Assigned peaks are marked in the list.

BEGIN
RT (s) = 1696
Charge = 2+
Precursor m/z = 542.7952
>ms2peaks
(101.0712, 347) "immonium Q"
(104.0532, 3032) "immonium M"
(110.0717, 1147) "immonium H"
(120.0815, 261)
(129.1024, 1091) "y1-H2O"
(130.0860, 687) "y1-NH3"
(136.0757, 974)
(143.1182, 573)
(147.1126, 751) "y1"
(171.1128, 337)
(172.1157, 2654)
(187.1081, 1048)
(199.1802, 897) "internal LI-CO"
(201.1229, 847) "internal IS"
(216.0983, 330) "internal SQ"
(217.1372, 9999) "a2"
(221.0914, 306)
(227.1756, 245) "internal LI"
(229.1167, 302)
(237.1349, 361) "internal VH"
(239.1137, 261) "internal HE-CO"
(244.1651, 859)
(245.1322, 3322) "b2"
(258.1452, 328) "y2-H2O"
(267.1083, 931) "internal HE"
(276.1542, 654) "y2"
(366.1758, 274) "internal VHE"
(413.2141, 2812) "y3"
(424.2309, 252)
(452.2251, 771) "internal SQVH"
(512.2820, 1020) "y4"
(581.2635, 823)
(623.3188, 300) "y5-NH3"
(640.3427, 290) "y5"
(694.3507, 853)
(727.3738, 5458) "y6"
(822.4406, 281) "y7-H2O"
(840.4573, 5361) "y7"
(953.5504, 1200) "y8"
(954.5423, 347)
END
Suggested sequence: MLISQVHEK
How sure: 99%
PTMs: none; Molecular formula: C47H81N13O14S; Precursor mass error: +1.1 ppm; Share of listed intensity explained: 82%; Bonds covered: 8 of 8; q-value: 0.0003; Observed mass: 1083.576 Da

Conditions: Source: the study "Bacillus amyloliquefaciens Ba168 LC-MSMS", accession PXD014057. Sampled organism(s): Bacillus amyloliquefaciens. Culture supernatant proteins precipitated with ammonium sulfate, FASP digestion with trypsin, C18 desalting; nanoLC-MS/MS on C18 (60 min gradient) with Q Exactive, positive mode, data-dependent top10 HCD. Conditions of this sample: strain: Ba168 (CGMCC 6462); material: culture supernatant proteins; medium: inorganic nitrogen medium (glucose, ammonium sulfate); time: 72 h; extract: ammonium sulfate precipitate, tryptic digest. The proteins underwent trypsin digestion. The instrument in this experiment was Q Exactive.